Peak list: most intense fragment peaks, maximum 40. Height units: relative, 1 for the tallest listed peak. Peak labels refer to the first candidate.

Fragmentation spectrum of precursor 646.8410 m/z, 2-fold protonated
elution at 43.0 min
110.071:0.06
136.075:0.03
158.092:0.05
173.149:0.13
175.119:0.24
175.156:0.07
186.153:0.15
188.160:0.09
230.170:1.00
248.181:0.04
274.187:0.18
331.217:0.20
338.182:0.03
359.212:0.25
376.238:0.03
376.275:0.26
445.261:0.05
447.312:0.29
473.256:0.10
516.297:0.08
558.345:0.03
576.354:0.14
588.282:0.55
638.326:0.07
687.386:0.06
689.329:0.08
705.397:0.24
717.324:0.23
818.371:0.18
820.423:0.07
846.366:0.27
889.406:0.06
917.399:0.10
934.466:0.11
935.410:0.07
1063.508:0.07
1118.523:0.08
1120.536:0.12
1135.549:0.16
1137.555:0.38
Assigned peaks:
376.275: y(1) +K(+229.16)
447.312: y(2) +A
576.354: y(3) +E
705.397: y(4) +E
820.423: y(5) +D
934.466: y(6) +N
359.212: b(1) +(+229.16)-E
473.256: b(2) +N
588.282: b(3) +D
717.324: b(4) +E
846.366: b(5) +E
917.399: b(6) +A
558.345: y(3)-H2O
687.386: y(4)-H2O
331.217: a(1)
445.261: a(2)
689.329: a(4)
818.371: a(5)
889.406: a(6)
638.326: parent-NH3^2+
230.170: tag ion
Best hit: (+229.16)-ENDEEAK(+229.16) [99%]
Mods: a TMT 6/10/11-plex tag on the N-terminus and a TMT 6/10/11-plex tag on K7; Theoretical neutral mass: 1291.6662 Da; Precursor mass error: +1.0 ppm; Bonds covered: 6 of 6; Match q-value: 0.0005; Species: Homo sapiens; Neutral mass: 1291.667 Da

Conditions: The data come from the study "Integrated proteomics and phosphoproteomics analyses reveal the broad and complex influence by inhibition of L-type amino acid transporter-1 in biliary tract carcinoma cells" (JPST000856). The material is from Homo sapiens. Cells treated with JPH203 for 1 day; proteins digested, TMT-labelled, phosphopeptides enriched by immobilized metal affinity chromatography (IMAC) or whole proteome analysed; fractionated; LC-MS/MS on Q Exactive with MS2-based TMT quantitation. Sample details: strain: KKU-055; material: biliary tract cancer cells; extract: whole proteome. Proteolysis was carried out with trypsin. Measurements were performed with Q Exactive as the instrument.